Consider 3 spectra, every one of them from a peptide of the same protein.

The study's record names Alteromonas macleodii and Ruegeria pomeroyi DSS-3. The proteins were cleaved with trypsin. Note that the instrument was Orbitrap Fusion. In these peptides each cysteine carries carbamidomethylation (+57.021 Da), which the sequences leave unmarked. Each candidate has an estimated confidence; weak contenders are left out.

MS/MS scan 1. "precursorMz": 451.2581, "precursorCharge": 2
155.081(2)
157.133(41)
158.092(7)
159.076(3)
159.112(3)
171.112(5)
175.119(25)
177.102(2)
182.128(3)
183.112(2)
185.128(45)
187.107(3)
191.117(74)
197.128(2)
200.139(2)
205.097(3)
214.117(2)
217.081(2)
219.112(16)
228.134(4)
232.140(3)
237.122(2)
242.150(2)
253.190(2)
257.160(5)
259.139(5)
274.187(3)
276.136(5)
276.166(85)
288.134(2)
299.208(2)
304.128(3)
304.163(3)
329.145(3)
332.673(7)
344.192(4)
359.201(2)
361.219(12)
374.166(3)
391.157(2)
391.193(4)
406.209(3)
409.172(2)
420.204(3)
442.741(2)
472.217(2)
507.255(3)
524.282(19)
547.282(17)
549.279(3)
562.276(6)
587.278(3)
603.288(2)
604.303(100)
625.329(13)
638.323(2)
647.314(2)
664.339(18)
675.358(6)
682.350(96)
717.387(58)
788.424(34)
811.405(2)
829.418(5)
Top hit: IAIGGVDTR (confidence 99%)
Marked peaks:
- 157.133: a2
- 158.092: y1-NH3
- 171.112: internal IG
- 175.119: y1
- 185.128: b2
- 214.117: internal GGV
- 217.081: internal DT
- 228.134: internal IGG
- 237.122: y4-NH3 2+
- 242.150: internal AIG
- 259.139: y2-NH3
- 276.166: y2
- 329.145: internal GGVD
- 359.201: y7 2+
- 374.166: y3-NH3
- 391.193: y3
- 442.741: precursor-NH3 2+
- 547.282: y5
- 587.278: y6-NH3
- 604.303: y6
- 717.387: y7
- 788.424: y8
Probably co-isolated: AFGTYSVR/2 at m/z 450.73, with b2 219.112, y2 274.187, b3 276.136, y3 361.219, y4 524.282, y5 625.329, y6 682.350, y7 829.418

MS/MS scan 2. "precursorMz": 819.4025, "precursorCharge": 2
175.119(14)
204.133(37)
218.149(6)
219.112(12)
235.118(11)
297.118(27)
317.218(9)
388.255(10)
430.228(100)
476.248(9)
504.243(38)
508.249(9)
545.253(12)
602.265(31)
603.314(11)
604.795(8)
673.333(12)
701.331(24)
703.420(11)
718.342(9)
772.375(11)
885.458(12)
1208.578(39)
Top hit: [Gln->pyro-Glu]-QQGAPHVALAHDPEGK (confidence 99%)
Marked peaks:
- 204.133: y2
- 235.118: internal PH
- 297.118: b3
- 430.228: y4
- 545.253: y5
- 602.265: b6
- 604.795: b12 2+
- 701.331: b7
- 772.375: b8
- 885.458: b9
- 1208.578: b12

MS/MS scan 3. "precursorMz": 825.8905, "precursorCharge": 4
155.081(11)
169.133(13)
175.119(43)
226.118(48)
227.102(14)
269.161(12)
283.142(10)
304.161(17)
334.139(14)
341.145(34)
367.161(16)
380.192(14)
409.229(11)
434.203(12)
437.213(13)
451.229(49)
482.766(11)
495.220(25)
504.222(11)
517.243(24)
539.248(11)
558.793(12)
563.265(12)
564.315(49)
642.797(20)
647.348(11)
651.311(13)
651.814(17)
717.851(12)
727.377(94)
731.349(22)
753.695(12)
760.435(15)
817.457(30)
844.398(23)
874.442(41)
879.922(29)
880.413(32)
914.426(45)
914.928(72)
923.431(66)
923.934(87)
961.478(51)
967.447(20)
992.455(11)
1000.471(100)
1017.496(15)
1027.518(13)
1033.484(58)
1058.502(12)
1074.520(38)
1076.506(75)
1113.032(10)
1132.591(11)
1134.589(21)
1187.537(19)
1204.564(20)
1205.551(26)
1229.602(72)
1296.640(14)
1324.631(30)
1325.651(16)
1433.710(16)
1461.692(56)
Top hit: MSERPVFSVQYHPEASPGPQDSFYLFER (confidence 99%)
Marked peaks:
- 155.081: internal PG
- 175.119: y1
- 226.118: y3 2+
- 227.102: internal PE
- 283.142: internal GPQ
- 304.161: y2
- 341.145: internal PQD
- 380.192: internal PGPQ
- 434.203: y3-NH3
- 451.229: y3
- 495.220: internal PGPQD
- 504.222: b4
- 539.248: internal PEASPG
- 563.265: b14 3+
- 564.315: y4
- 642.797: y10-NH3 2+
- 651.311: y10 2+
- 651.814: y10 2+ 13C
- 727.377: y5
- 731.349: b12 2+
- 844.398: b14 2+
- 874.442: y6
- 879.922: b15 2+
- 914.426: b16-H2O 2+
- 914.928: b16-H2O 2+ 13C
- 923.431: b16 2+
- 923.934: b16 2+ 13C
- 961.478: y7
- 1000.471: b18 2+
- 1058.502: y8-H2O
- 1076.506: y8
- 1113.032: b20 2+
- 1187.537: y9-NH3
- 1204.564: y9
- 1205.551: b22-NH3 2+
- 1296.640: a11
- 1324.631: b11
- 1461.692: b12

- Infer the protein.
  Carbamoyl phosphate synthase small chain (carA, Q5LTN6, Ruegeria pomeroyi).

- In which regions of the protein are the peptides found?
  IAIGGVDTR (114-122), QQGAPHVALAHDPEGK (130-145), MSERPVFSVQYHPEASPGPQDSFYLFER (349-376).

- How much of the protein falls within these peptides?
  53 of 388 residues, which is 14%.